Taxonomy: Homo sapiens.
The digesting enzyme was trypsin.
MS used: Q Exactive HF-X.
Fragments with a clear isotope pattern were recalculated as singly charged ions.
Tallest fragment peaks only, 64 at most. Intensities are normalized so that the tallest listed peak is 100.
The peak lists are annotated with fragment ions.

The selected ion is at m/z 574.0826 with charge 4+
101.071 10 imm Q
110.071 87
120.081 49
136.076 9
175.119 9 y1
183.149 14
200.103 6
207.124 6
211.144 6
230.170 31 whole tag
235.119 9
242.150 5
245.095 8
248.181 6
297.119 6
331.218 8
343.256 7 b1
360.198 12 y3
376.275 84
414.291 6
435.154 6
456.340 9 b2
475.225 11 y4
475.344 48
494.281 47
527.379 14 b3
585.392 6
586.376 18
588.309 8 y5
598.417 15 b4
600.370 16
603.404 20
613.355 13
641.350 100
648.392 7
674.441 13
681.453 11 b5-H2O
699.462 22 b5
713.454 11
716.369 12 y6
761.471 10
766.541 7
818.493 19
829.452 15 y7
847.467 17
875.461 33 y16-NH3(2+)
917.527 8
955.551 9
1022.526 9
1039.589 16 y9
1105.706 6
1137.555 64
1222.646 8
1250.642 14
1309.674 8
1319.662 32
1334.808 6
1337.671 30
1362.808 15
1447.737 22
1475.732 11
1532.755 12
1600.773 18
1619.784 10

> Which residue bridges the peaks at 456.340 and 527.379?
A difference of 71.039 is observed; it matches alanine (A), residue mass 71.037.

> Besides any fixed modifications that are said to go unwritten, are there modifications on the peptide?
Yes. Present: a TMT 6/10/11-plex tag on the N-terminus.

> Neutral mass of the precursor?
2292.301 Da; that is (m/z − 1.00728) times 4.

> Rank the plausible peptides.
(+229.16)-IIAATIENAQPILQIDNAR
Confidence in the match: high

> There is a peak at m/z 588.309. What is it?
m/z: 588.309 | Ion: y5 | Description: the last 5 residues (IDNAR), charge 1+

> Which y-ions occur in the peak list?
y1, y3, y4, y5, y6, y7 and y9.